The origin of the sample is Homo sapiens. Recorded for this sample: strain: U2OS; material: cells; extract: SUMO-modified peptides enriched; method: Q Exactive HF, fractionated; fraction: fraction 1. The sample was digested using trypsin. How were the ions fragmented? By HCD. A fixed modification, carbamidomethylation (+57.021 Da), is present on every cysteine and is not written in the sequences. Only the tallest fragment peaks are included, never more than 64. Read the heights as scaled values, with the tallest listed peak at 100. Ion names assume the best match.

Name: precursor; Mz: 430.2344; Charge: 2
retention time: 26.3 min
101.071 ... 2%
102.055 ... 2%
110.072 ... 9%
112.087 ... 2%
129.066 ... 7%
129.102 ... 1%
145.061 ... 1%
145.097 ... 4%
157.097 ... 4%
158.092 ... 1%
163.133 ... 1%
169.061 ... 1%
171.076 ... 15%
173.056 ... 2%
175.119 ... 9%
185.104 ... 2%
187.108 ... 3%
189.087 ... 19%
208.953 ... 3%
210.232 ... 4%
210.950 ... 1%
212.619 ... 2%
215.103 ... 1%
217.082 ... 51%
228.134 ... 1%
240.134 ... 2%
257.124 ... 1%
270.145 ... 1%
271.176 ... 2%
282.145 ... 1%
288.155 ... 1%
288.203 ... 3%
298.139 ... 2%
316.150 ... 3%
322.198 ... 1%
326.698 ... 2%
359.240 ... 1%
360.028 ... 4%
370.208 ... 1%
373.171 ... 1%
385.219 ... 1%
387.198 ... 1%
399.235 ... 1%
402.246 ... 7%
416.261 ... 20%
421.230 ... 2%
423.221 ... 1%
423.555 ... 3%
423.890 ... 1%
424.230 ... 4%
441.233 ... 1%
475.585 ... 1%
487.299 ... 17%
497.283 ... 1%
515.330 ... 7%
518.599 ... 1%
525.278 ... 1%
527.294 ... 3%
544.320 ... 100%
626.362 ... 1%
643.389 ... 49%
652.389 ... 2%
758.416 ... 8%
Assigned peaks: internal-GA-CO 101.07 | imm R-NH3 112.09 | internal-GA 129.07 | internal-VG-CO 129.10 | internal-VG 157.10 | y1-NH3 158.09 | y1 175.12 | internal-DV-CO 187.11 | a2 189.09 | internal-DV 215.10 | b2 217.08 | internal-VGA 228.13 | internal-GAGA 257.12 | y2-NH3 271.18 | a3 288.16 | y2 288.20 | b3-H2O 298.14 | b3 316.15 | y7²⁺ 322.20 | y3 359.24 | b4 373.17 | y4-NH3 399.24 | y4 416.26 | prec-H2O²⁺ 421.23 | y5 487.30 | y6-NH3 527.29 | y6 544.32 | y7-NH3 626.36 | y7 643.39 | y8 758.42
Best candidate: TDVGAGALR, probability 99%
Mods: none
Chemical formula: C35H62N12O13
Theoretical neutral mass: 858.4559 Da
Precursor error: -2.0 ppm
Intensity explained: 77%
Bonds covered: 8 of 8